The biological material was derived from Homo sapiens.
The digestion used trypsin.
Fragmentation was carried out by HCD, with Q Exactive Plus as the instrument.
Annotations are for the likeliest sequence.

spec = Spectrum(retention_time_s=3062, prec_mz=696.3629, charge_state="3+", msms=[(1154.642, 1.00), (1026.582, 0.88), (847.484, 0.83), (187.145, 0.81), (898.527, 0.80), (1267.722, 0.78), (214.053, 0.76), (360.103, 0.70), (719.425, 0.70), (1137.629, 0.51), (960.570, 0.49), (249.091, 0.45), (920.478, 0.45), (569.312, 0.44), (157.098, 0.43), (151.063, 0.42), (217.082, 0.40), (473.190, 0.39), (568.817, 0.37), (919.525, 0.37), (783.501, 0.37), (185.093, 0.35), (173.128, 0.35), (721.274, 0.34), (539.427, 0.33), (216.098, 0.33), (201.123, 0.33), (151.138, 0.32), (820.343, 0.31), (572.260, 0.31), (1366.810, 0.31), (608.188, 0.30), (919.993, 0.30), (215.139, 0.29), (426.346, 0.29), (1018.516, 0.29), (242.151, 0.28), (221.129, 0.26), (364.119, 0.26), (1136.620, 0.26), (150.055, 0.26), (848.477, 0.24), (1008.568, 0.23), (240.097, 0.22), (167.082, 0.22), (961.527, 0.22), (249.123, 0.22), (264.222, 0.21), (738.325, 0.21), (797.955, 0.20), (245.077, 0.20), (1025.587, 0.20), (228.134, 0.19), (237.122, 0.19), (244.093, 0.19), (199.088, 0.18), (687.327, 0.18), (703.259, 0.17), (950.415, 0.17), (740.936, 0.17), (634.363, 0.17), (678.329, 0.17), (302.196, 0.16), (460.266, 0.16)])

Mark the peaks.
| m/z | ion |
|---|---|
| 151.14 | y1 |
| 264.22 | y2 |
| 426.35 | y3 |
| 539.43 | y4 |
| 783.50 | y6 |
| 898.53 | y7 |
| 1026.58 | y8 |
| 1154.64 | y9 |
| 1267.72 | y10 |
| 634.36 | y10²⁺ |
| 1366.81 | y11 |
| 797.96 | y13²⁺ |
| 919.99 | y15²⁺ |
| 249.09 | b2 |
| 364.12 | b3 |
| 608.19 | b5 |
| 721.27 | b6 |
| 820.34 | b7 |
| 1008.57 | y8-H2O |
| 1136.62 | y9-H2O |
| 1137.63 | y9-NH3 |
| 568.82 | y9-H2O²⁺ |
| 569.31 | y9-NH3²⁺ |
| 185.09 | b2-CH4SO |
| 703.26 | b6-H2O |
| 216.10 | int(QD-CO) |
| 217.08 | int(DE-CO) |
| 242.15 | int(IQ) |
| 244.09 | int(QD) |
| 245.08 | int(DE) |
| 360.10 | int(DED) |
| 473.19 | int(DEDI) |

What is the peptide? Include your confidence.
- TM(+15.99)DEDIVIQQDDEIR(+6.02)LK(+4.03): 0.99

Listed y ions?
y1, y2, y3, y4, y6, y7, y8, y9, y10, y11, y13 and y15.